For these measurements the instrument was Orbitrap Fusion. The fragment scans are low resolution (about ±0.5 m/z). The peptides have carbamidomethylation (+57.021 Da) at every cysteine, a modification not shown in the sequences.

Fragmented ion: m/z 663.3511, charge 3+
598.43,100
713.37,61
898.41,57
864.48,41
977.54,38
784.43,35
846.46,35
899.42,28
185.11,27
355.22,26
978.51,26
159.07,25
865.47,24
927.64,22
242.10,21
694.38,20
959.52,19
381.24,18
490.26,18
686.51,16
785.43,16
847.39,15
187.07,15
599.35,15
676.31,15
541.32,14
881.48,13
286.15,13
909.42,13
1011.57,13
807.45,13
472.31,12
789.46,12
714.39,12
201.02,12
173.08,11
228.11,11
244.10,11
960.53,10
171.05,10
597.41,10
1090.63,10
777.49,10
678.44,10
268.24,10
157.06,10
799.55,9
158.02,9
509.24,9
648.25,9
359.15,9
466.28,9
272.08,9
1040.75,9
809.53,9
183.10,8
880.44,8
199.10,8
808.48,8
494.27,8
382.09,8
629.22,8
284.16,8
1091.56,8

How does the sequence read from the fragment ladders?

For precursor m/z 663.3511 and charge 3+: neutral mass 1987.031 Da.

From the C-terminus, the y series, with water plus one proton (19.018) as its origin:
y(n) 185.11: +166.09 = a stretch of undetermined residues
y(n) 242.10: +56.99 = G
y(n) 355.22: +113.12 = L/I
y(n) 541.32: +186.10 = W
y(n) 598.43: +57.11 = G
y(n) 713.37: +114.94 = D
y(n) 784.43: +71.06 = A
y(n) 898.41: +113.98 = N
y(n) 1011.57: +113.16 = L/I
Gap between the last y ion and the whole peptide (MH+): 976.47 = a stretch of undetermined residues

b-ion series, N-terminus onward, starting at 1.007 (a proton):
b2 201.02: +200.01 = a gap that fits A + E, or L/I + S, or T + V (order open)
b(n) 694.38: +493.36 = a stretch of undetermined residues
b(n) 807.45: +113.07 = L/I
b(n) 864.48: +57.03 = G
b(n) 977.54: +113.06 = L/I
b(n) 1090.63: +113.09 = L/I

These singly charged ions give only part of the sequence: [gap 200.01][gap 493.36]LGLLNADGWLG[gap 166.09]. Any L could be I.

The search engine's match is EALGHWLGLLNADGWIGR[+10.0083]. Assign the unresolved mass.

EA accounts for the 200.01 gap (calc. 200.080).
LGHW accounts for the 493.36 gap (calc. 493.244).
R[+10.0083] accounts for the 166.09 gap (calc. 166.109).
Its calculated mass is 1987.030 Da, and the precursor gives 1987.031.

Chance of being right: 0.99
Peak annotations:
y1 +R[+10.0083] 185.11
y2 +G 242.10
y3 +I 355.22
y4 +W 541.32
y5 +G 598.43
y6 +D 713.37
y7 +A 784.43
y8 +N 898.41
y9 +L 1011.57
y14^2 809.53
b2 +EA 201.02
b6 694.38
b7 +L 807.45
b8 +G 864.48
b9 +L 977.54
b10 +L 1090.63
y8-H2O 880.44
y8-NH3 881.48
b2-H2O 183.10
b5-H2O 490.26
b6-H2O 676.31
b7-H2O 789.46
b8-H2O 846.46
b9-H2O 959.52
a2 173.08
a3 286.15
Imm-W 159.07
y5+i 599.35
y6+i 714.39
y7+i 785.43
b7+i 808.48
b8-H2O+i 847.39
b8+i 865.47
y8+i 899.42
b9-H2O+i 960.53
b9+i 978.51
b10+i 1091.56